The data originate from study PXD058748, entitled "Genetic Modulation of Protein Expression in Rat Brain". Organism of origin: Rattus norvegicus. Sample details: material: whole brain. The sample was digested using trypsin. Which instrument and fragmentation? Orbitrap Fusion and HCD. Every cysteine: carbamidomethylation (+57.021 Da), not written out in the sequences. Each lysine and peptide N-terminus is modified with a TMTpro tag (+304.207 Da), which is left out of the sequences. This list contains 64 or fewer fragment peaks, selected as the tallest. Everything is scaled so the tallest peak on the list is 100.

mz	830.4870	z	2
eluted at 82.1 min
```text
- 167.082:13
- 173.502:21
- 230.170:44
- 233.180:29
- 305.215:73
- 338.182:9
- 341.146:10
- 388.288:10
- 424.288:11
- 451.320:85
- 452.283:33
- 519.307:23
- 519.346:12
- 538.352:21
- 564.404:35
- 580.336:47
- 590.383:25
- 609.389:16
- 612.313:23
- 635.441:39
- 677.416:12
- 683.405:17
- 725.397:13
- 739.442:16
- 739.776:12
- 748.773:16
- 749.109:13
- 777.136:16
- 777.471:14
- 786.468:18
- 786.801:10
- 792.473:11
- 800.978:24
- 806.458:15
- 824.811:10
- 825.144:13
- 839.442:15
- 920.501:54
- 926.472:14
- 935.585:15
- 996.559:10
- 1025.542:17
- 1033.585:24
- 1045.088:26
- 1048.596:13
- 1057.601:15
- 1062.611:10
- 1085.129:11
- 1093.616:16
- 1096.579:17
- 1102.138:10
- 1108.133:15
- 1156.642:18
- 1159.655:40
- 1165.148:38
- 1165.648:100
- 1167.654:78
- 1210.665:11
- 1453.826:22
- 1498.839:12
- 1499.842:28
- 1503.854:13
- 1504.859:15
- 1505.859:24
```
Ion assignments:
451.320: y1
564.404: y2
635.441: y3
935.585: y6
452.283: b1
612.313: b2
725.397: b3
839.442: b4
926.472: b5
1025.542: b6
1096.579: b7
424.288: a1
305.215: cleaved tag
Best candidate: FCINSVALK
Assignment confidence: confident, 99%
Mods: only the fixed ones | Precursor mass error: -4.8 ppm | Matched intensity: 26% | Bond coverage: 8 of 8 | Residues the ladder does not order: none